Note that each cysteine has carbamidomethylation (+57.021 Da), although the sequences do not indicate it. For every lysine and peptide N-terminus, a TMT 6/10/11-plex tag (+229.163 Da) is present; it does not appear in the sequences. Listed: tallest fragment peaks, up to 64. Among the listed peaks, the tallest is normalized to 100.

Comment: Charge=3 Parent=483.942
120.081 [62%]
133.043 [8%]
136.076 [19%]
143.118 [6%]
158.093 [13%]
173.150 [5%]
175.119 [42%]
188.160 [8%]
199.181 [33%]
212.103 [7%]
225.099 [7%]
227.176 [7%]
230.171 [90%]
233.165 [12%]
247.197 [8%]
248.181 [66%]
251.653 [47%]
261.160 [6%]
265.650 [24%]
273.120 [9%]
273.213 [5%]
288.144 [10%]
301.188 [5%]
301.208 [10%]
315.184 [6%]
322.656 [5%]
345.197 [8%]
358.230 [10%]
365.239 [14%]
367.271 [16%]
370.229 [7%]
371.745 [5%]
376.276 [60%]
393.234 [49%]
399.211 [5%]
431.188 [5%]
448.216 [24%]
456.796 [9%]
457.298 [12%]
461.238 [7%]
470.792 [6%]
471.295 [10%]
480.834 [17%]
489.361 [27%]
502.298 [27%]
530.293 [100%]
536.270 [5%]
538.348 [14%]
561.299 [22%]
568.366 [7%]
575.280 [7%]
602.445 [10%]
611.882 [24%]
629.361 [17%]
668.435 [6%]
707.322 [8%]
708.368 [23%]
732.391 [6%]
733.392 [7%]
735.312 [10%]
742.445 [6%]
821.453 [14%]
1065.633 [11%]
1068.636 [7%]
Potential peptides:
#1 YHVLFLGTDR (confident)
Elemental formula: C65[13C]4H105N16[15N]O17
Share of listed intensity explained: 51%
Cleavages seen: 7 of 9
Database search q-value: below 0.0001
Measured neutral mass: 1448.804 Da
Residues the ladder does not order: G7-D9
Matched peaks: 530.29 -> b2, 230.17 -> tag ion, 120.08 -> imm(F), 393.23 -> b1, 175.12 -> y1, 502.30 -> a2, 265.65 -> b2^2, 448.22 -> y4, 708.37 -> y6, 561.30 -> y5, 136.08 -> imm(Y), 629.36 -> b3, 365.24 -> a1, 821.45 -> y7, 158.09 -> y1-17, 233.17 -> LF-28 internal, 273.12 -> y2-17, 315.18 -> b3^2, 742.45 -> b4, 261.16 -> LF internal, 431.19 -> y4-17

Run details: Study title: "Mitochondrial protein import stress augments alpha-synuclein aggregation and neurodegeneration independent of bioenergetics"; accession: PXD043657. Organism of origin: Mus musculus. Conditions of this sample: material: spinal cord, Triton X-100 insoluble fraction; extract: 0.5% Triton X-100 insoluble fraction. Digestion enzyme: trypsin. The data come from Orbitrap Fusion Lumos.